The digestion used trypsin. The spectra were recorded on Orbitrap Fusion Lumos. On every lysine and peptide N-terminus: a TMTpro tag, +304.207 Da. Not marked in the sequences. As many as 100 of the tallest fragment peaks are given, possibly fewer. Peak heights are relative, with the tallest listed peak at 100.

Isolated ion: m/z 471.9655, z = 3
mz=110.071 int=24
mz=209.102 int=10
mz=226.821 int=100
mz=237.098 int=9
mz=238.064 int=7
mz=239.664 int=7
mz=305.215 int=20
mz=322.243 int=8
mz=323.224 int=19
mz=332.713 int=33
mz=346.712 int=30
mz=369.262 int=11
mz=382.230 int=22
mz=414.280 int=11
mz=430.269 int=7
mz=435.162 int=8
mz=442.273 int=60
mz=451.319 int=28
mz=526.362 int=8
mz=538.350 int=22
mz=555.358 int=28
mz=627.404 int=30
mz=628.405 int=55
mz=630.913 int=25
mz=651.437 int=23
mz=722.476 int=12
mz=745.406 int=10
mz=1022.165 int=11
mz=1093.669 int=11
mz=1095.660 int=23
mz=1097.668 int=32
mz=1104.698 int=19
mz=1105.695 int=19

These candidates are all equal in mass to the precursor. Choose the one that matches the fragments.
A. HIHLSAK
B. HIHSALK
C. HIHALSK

Option C. Matched fragment ions of the b and y series: 6 for A, 6 for B and 9 for C.

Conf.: 99%
Explained peaks: 110.071 (H immonium), 305.215 (whole tag), 346.712 (b3²⁺), 382.230 (b4²⁺), 414.280 (a1), 430.269 (y5²⁺), 442.273 (b1), 451.319 (y1), 538.350 (y2), 555.358 (b2), 651.437 (y3), 722.476 (y4)